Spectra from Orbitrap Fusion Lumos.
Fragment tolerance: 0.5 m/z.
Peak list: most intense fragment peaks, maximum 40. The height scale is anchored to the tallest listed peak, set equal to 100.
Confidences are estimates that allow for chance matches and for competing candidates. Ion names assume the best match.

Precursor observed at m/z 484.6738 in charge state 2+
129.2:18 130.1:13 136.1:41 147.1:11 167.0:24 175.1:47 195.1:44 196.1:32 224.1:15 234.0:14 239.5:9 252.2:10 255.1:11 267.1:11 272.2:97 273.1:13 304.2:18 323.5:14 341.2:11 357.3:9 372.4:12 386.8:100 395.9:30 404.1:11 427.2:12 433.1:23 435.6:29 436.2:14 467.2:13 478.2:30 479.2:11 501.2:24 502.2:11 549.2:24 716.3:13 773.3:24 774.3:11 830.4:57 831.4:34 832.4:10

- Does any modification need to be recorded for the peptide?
  Yes, this peptide carries phosphorylation on S2 and phosphorylation on S6.

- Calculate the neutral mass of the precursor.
  It comes to 967.333 Da, via (m/z − 1.00728) × 2.

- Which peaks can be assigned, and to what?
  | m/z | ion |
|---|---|
| 175.1 | y(1) |
| 224.1 | b(3)-98 |
| 255.1 | y(2)-17 |
| 272.2 | y(2) |
| 304.2 | b(3)-18 |
| 341.2 | y(3)-98 |
| 435.6 | p-98^2 |
| 478.2 | y(4)-98 |
| 479.2 | y(4)-98 13C |
| 549.2 | y(5)-98 |

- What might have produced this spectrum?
  GS[Phospho]PAHS[Phospho]PR
Assignment confidence: 99%

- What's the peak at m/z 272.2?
  m/z 272.2 is y(2): the last 2 residues (PR), charge 1+.

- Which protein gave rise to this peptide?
  Transducin-like enhancer protein 4 (Tle4, Q62441), residues 268 to 275.